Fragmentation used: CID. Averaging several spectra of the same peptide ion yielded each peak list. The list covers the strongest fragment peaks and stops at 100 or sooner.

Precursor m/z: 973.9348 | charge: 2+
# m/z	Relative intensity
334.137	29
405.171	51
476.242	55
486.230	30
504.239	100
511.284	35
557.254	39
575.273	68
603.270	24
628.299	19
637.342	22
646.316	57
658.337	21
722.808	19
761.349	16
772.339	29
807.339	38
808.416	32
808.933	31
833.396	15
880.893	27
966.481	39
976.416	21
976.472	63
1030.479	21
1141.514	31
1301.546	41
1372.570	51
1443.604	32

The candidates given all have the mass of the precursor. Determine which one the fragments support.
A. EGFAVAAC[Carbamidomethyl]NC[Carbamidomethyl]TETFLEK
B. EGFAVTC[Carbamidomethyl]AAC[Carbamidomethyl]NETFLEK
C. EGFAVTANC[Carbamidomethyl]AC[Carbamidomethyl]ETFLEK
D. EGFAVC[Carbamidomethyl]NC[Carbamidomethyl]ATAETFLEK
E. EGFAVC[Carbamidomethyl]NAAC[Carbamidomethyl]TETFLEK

A, EGFAVAAC[Carbamidomethyl]NC[Carbamidomethyl]TETFLEK. The b and y ion matches total 12 for A, 7 for B, 7 for C, 7 for D and 7 for E.

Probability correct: 0.99
Interpreted peaks: {"b3": 334.137, "b4": 405.171, "a5": 476.242, "b5-H2O": 486.230, "b5": 504.239, "b6-H2O": 557.254, "b6": 575.273, "b7-H2O": 628.299, "y5": 637.342, "b7": 646.316, "y14²⁺": 807.339, "y15²⁺": 880.893, "y9": 1141.514, "y10": 1301.546, "y11": 1372.570, "y12": 1443.604}